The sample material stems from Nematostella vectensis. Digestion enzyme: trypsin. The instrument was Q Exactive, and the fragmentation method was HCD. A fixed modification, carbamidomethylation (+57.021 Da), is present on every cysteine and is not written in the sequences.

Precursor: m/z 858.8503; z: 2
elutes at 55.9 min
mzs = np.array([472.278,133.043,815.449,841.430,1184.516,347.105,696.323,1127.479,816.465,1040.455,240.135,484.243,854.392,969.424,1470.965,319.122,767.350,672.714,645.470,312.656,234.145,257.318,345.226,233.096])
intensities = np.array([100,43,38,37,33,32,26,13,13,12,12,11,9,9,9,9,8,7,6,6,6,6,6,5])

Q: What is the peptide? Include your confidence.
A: GECWGSADSAPDSYSK [very strong]

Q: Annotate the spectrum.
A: 133.043 = immonium C(cam); 234.145 = y_2; 347.105 = b_3; 484.243 = y_4; 696.323 = y_6; 767.350 = y_7; 854.392 = y_8; 969.424 = y_9; 1040.455 = y_10; 1127.479 = y_11; 1184.516 = y_12

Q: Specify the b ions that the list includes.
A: b3.

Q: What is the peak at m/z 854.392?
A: Identity of m/z 854.392: y_8 - the last 8 residues (SAPDSYSK), charge 1+.

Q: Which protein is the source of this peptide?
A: VWFC domain-containing protein (NEMVEDRAFT_v1g203613, A7RXH8), residues 107 to 122.

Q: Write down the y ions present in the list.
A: y2, y4, y6, y7, y8, y9, y10, y11 and y12.